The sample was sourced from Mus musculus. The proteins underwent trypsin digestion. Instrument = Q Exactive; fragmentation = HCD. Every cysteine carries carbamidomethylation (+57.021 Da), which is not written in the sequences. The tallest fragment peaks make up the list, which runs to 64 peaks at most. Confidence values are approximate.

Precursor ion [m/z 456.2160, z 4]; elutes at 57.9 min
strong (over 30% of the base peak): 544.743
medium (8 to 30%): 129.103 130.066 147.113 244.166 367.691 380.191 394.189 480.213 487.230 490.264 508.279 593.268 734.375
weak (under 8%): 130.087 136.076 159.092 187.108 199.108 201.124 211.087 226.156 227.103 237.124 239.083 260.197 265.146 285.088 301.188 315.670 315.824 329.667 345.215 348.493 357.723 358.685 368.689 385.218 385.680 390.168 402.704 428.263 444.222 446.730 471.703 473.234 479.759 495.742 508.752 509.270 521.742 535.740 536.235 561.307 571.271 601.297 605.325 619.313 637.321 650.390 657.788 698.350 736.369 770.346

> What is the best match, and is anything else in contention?
RSREEEWDPEYTPK [99%]

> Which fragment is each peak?
- 147.113: y1
- 244.166: y2
- 345.215: y3
- 508.279: y4
- 637.321: y5
- 734.375: y6
- 367.691: y6^2
- 265.146: b4^2
- 329.667: b5^2
- 394.189: b6^2
- 487.230: b7^2
- 544.743: b8^2
- 593.268: b9^2
- 657.788: b10^2
- 129.103: y1-H2O
- 130.087: y1-NH3
- 226.156: y2-H2O
- 490.264: y4-H2O
- 619.313: y5-H2O
- 358.685: y6-H2O^2
- 770.346: b6-NH3
- 385.680: b6-NH3^2
- 535.740: b8-H2O^2
- 536.235: b8-NH3^2
- 199.108: int TP
- 227.103: int PE
- 390.168: int PEY
- 136.076: immonium Y
- 159.092: immonium W

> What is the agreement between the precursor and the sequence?
The m/z should be 456.2155 in theory, so the error is +1.1 ppm.